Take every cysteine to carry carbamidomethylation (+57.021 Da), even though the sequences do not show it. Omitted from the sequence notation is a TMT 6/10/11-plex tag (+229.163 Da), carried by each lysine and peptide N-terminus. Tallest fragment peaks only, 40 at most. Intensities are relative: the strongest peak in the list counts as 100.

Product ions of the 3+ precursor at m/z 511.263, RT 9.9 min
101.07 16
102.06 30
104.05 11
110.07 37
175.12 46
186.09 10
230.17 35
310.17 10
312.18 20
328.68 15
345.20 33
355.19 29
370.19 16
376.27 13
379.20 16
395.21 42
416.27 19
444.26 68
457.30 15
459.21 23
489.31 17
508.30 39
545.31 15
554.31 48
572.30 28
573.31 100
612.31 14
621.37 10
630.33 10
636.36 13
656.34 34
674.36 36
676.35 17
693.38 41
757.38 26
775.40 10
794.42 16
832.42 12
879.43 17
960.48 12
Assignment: DVETTGQIM[Oxidation]HR
Certainty: confident, 99%
Alternatives: none close
PTMs: oxidation on M9
Elemental formula: C60[13C]4H107N18[15N]O22S
Theoretical neutral mass: 1530.7663 Da
Intensity explained: 76%
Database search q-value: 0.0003
Neutral mass: 1530.767 Da
Assignments: b3 at 573.31; b2 at 444.26; y1 at 175.12; y3-CH4SO at 395.21; y6-CH4SO at 693.38; y4-CH4SO at 508.30; immonium H at 110.07; b4 at 674.36; intact tag at 230.17; b4-H2O at 656.34; b1 at 345.20; immonium E at 102.06; y4 at 572.30; y6 at 757.38; y3 at 459.21; y2 at 312.18; a2 at 416.27; y7-CH4SO at 794.42; immonium Q at 101.07; a3 at 545.31; y5-CH4SO at 636.36; b7 at 960.48; b6 at 832.42; immonium M at 104.05; internal-GQ at 186.09; b5 at 775.40

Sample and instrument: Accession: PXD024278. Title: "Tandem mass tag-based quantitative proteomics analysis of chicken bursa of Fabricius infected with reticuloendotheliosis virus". The origin of the sample is Gallus gallus. Recorded for this sample: strain: specific-pathogen-free chicken; material: bursa of Fabricius; fraction: 5. The proteins underwent trypsin digestion. The spectra come from Q Exactive Plus, and fragmentation was by HCD.